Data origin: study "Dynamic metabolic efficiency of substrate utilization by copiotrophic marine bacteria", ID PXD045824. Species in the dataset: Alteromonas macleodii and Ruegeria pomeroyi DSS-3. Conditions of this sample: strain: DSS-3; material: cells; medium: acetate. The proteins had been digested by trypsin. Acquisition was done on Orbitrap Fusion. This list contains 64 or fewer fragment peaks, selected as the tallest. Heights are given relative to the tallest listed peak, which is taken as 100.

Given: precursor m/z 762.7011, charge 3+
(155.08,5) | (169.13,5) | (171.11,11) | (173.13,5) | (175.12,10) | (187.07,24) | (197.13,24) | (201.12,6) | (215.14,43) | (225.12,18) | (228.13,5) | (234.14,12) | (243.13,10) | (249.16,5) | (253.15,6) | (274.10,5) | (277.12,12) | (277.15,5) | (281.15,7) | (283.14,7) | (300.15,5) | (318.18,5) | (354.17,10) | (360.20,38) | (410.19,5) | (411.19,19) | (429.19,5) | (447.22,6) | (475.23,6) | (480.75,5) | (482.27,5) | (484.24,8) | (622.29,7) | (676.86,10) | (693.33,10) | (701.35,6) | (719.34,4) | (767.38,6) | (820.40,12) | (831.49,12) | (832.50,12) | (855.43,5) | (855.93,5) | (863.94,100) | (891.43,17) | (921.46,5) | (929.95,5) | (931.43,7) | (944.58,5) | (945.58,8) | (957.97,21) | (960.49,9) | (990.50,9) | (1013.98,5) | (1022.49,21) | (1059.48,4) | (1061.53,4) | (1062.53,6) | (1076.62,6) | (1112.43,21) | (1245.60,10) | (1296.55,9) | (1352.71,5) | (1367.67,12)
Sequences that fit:
- EIEGMPVERPGMPGIAFDAGGR (prob. 0.99)
Mods: none
Formula: C98H156N28O31S2
Calculated monoisotopic mass: 2285.0933 Da
Bonds covered: 12 of 21
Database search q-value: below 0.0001
Protein match: DUF306 domain-containing protein (SPO2951, Q5LP97)
Order taken from the database: E1-I2, P6-E8, P10-M12, P13-I15, A19-G21
Ions assigned: 155.08: internal PG | 169.13: internal PV-CO | 171.11: internal GI | 175.12: y1 | 187.07: internal EG | 197.13: internal PV | 215.14: a2 | 225.12: b2-H2O | 243.13: b2 | 300.15: internal IEG | 354.17: b3-H2O | 360.20: y4 | 411.19: b4-H2O | 429.19: b4 | 447.22: internal IAFD | 475.23: y5 | 480.75: y10²⁺ | 482.27: internal PVER | 622.29: y6 | 693.33: y7 | 701.35: y14²⁺ | 855.43: y17-NH3²⁺ | 855.93: y17-NH3²⁺+i | 863.94: y17²⁺ | 957.97: y19²⁺ | 960.49: y10 | 1013.98: y20-NH3²⁺ | 1022.49: y20²⁺ | 1245.60: y13